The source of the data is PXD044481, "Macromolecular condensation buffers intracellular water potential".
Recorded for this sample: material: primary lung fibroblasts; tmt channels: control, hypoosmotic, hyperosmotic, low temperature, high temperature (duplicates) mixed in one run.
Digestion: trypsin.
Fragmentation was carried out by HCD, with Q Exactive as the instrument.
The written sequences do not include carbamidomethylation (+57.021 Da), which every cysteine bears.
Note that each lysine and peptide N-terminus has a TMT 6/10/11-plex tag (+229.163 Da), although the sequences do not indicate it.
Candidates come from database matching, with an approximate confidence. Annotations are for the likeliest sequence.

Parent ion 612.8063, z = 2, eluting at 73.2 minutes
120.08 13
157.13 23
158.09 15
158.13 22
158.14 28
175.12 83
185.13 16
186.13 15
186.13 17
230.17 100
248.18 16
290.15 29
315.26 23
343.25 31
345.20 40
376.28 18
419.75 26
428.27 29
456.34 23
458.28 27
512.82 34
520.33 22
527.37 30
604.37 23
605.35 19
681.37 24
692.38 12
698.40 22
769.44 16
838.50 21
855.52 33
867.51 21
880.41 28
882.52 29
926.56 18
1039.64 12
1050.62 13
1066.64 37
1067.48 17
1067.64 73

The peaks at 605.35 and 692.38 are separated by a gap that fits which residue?
For a gap of 87.03, the match is serine (S), with residue mass 87.03.

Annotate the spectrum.
y1 at 175.12; y2 at 290.15; y7 at 880.41; b1 at 345.20; b2 at 458.28; b3 at 605.35; b4 at 692.38; y1-NH3 at 158.09; immonium F at 120.08; cleaved tag at 230.17

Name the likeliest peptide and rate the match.
DIFSNEDR
Estimated confidence: 0.99

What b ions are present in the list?
b1, b2, b3 and b4.